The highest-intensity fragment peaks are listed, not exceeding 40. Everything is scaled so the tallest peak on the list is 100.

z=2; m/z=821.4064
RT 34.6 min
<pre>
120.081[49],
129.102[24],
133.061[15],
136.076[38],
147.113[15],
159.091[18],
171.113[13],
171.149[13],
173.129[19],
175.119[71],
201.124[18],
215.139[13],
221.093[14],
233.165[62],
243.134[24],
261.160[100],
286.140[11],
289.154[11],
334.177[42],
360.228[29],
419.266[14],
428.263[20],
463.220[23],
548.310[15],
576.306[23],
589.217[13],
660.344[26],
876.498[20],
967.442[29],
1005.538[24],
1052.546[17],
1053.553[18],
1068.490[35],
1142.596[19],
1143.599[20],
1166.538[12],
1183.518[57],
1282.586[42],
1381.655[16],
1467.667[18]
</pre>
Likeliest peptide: LFVVDTFC(cam)GANAATR
Match probability: 99%
Mods: carbamidomethylation on C8
Molecular formula: C72H112N20O22S
Precursor mass error: +0.1 ppm
Matched intensity: 51%
Backbone bonds with an ion: 7 of 14
Stretches of unproven order: L1-F2, F7-C8, G9-T14
Fragment matches: 120.081 (Imm-F) | 175.119 (y1) | 233.165 (a2) | 261.160 (b2) | 360.228 (b3) | 463.220 (int VDTF) | 660.344 (y7) | 967.442 (y9) | 1068.490 (y10) | 1183.518 (y11) | 1282.586 (y12) | 1381.655 (y13)

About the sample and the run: Proteolytic enzyme: trypsin. For these measurements the instrument was Q Exactive HF and fragmentation was done by HCD.